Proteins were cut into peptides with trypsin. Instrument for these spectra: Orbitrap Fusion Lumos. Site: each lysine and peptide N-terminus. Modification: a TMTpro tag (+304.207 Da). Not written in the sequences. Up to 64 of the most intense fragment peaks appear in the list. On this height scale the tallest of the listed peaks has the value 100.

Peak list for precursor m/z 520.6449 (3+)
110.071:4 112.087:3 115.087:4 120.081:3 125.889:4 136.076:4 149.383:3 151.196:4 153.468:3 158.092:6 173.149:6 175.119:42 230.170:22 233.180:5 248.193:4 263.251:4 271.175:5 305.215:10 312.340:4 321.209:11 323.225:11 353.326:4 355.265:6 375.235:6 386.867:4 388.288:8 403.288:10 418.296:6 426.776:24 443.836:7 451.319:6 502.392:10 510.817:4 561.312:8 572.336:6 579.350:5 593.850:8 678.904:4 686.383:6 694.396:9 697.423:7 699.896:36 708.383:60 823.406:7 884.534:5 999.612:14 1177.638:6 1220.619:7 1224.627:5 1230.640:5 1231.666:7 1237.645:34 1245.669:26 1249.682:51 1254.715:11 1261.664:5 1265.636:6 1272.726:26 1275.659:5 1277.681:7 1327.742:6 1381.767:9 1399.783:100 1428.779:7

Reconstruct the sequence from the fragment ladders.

A precursor at m/z 520.6449 with charge 3+ means a neutral mass of 1558.913 Da.

y series, read from the C-terminus, beginning at water plus a proton (19.018):
y1 175.119: +156.101 = R
y3 375.235: +200.116 = a gap that fits L/I + S, or T + V (order open)
y4 561.312: +186.077 = W
y5 708.383: +147.071 = F
y6 823.406: +115.023 = D
What remains between the final y ion and the whole peptide (MH+)? 736.51 = K(+304.21) with the terminal +304.21

The b-ion series, read from the N-terminus, with a start of 1.007 (one proton):
b(n) 999.612: +998.605 = residues left unassigned
b(n) 1272.726: +273.114 = a gap that fits S + W (order open)
Interval from the last b ion to the full peptide (MH+ less H2O): 269.18 = a gap that fits L/I + R (order open)

Across the two ladders, b 1272.726 to the complement of y 375.235: 87.03 = S
Across the two ladders, b 1272.726 to the complement of y 175.119: 113.08 = L/I

The peptide KDFWSIR is the match, with a theoretical mass of 1558.912 Da. The masses do not tell L from I, so that choice is not read from the ladders.

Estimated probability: 99%
Annotation: 112.087: imm. R-NH3, 120.081: imm. F, 158.092: y1-NH3+, 175.119: y1+, 271.175: y2-NH3+, 305.215: tag ion, 375.235: y3+, 426.776: b2++, 561.312: y4+, 708.383: y5+, 823.406: y6+, 999.612: b3+, 1254.715: b5-H2O+, 1272.726: b5+